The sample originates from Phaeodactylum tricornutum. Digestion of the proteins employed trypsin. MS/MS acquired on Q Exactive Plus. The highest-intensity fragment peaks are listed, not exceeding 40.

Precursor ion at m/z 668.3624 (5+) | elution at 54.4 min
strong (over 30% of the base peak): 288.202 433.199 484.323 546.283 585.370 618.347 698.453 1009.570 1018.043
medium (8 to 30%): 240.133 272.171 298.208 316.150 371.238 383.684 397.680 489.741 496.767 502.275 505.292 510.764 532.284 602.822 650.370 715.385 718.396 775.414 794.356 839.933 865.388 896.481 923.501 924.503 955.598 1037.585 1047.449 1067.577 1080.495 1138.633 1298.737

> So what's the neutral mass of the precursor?
The m/z less the proton mass (1.00728), all multiplied by 5, is 3336.776 Da.

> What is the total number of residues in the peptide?
30 residues.

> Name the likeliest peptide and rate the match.
LIAYHEVGHAIVGSVLENHDEVEKITLVPR
How sure: secure, 99%

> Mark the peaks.
272.171 = y(2), 371.238 = y(3), 484.323 = y(4), 585.370 = y(5), 698.453 = y(6), 955.598 = y(8), 1298.737 = y(11), 718.396 = y(12)++, 775.414 = y(13)++, 839.933 = y(14)++, 896.481 = y(15)++, 1018.043 = y(18)++, 1067.577 = y(19)++, 298.208 = b(3), 510.764 = b(9)++, 546.283 = b(10)++, 602.822 = b(11)++, 715.385 = b(14)-H2O++

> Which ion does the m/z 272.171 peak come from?
m/z 272.171, ion y(2), the last 2 residues (PR), charge 1+.

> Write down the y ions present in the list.
y2, y3, y4, y5, y6, y8, y11, y12, y13, y14, y15, y18 and y19.

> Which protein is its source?
ATP-dependent zinc metalloprotease FtsH (ftsH, A0A6B9XNC3), residues 437 to 466.